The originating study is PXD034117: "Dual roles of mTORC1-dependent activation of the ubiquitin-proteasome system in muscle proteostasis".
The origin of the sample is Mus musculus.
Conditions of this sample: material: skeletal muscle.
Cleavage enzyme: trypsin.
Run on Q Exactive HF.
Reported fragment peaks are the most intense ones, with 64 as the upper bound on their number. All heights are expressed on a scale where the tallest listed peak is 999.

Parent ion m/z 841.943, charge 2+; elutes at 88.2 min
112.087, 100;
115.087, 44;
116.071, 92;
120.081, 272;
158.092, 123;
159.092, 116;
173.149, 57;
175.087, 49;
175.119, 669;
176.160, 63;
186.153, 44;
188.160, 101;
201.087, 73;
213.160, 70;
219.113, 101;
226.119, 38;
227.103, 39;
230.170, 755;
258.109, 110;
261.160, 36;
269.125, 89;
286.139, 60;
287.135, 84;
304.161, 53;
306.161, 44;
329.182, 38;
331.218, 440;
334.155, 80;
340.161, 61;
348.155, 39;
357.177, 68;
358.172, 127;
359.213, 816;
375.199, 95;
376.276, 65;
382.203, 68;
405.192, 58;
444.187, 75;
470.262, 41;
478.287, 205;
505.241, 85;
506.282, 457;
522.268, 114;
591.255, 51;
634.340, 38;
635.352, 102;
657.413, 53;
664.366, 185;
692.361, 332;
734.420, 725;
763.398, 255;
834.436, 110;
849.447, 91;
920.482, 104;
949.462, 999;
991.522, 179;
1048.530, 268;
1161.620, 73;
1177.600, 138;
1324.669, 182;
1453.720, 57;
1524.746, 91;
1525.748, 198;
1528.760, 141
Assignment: (+229.16)-EFWAADVIFAER
Reliability: 0.99
Competing matches: none in contention
Modifications: a TMT 6/10/11-plex tag on the N-terminus
Share of listed intensity explained: 86%
Cleavages seen: 11 of 11
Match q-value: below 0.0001
Measured neutral mass: 1681.871 Da
Order not fixed by the main ion series: none
Fragment ions: 112.09 imm R-NH3, 120.08 imm F, 158.09 y1-NH3, 159.09 imm W, 175.12 y1, 201.09 internal AE, 213.16 internal VI, 219.11 internal FA, 230.17 tag ion, 258.11 internal AAD, 261.16 internal IF, 286.14 internal ADV, 287.14 y2-NH3, 304.16 y2, 306.16 internal FW-CO, 331.22 a1, 334.16 internal FW, 348.16 internal FAE, 357.18 internal AADV, 358.17 y3-NH3, 359.21 b1, 375.20 y3, 405.19 internal FWA, 444.19 internal WAAD, 478.29 a2, 505.24 y4-NH3, 506.28 b2, 522.27 y4, 635.35 y5, 664.37 a3, 692.36 b3, 734.42 y6, 763.40 b4, 834.44 b5, 849.45 y7, 920.48 y8, 949.46 b6, 991.52 y9, 1048.53 b7, 1161.62 b8, 1177.60 y10, 1324.67 y11